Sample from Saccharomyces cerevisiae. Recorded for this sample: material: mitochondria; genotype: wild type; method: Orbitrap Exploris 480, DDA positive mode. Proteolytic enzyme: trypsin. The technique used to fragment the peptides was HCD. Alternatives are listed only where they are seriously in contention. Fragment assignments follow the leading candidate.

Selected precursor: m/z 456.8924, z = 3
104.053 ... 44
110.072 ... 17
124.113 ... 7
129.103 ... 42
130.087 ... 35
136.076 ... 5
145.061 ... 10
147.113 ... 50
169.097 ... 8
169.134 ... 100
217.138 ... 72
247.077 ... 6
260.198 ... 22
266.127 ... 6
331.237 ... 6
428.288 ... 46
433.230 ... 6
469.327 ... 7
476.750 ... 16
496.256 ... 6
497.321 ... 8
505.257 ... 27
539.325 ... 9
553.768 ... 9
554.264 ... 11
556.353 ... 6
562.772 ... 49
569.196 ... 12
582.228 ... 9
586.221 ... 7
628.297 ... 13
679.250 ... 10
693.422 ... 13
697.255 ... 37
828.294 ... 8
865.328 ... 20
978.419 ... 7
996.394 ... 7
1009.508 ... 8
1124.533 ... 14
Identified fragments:
- 104.053: Imm-M
- 110.072: Imm-H
- 129.103: y1-H2O
- 130.087: y1-NH3
- 145.061: int GS
- 147.113: y1
- 169.097: int PA
- 217.138: a2
- 247.077: int MN(deam)
- 260.198: y2
- 266.127: int HQ
- 331.237: y3
- 428.288: y4
- 433.230: y8++
- 476.750: y9++
- 496.256: y10-H2O++
- 505.257: y10++
- 539.325: y5-NH3
- 553.768: y11-H2O++
- 554.264: y11-NH3++
- 556.353: y5
- 562.772: y11++
- 628.297: y12++
- 1009.508: y10
- 1124.533: y11
Best match: IMN(deam)GSGDHQPALK
ID confidence: very high
Modified residues: deamidation on N3; Calculated mass: 1367.6503 Da; Precursor error: +3.7 ppm; Matched intensity: 68%; Protein: Mitochondrial dicarboxylate transporter (DIC1, Q06143); Species: Saccharomyces cerevisiae; Order not fixed by the main ion series: G6-H8